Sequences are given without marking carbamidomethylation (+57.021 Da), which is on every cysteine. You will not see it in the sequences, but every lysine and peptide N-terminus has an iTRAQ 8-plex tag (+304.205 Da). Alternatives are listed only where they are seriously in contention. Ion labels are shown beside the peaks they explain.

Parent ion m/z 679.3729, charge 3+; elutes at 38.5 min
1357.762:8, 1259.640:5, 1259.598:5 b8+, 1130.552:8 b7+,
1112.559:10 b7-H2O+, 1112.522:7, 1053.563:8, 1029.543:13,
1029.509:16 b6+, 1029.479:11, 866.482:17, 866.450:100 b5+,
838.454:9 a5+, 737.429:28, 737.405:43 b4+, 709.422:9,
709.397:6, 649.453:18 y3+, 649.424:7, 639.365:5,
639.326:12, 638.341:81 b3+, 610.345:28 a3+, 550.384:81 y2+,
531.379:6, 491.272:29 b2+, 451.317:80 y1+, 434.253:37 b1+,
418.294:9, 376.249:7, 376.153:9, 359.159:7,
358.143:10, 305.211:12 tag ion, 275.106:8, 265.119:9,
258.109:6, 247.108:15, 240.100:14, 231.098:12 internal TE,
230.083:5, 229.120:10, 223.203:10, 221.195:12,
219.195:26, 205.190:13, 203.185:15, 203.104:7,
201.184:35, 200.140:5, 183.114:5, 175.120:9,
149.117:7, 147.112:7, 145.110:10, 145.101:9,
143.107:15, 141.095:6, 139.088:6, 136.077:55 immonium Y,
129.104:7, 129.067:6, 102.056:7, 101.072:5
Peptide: EGFVEYTEQVVK
Estimated probability: 99%
Modified residues: only the fixed ones
Molecular formula: C79[13C]14H146N20[15N]2O28
Source protein: Importin N-terminal domain-containing protein (IPO5, A0ABI7YHW3)
Location: 712-723
Organism: Felis catus
Measured neutral mass: 2035.097 Da
Residues whose order the peaks leave open: none

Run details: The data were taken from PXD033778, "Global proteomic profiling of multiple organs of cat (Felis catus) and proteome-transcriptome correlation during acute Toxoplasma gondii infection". The material is from Felis catus. Experimental condition: time: 7 days post-infection. Digestion: trypsin. Run on TripleTOF 5600.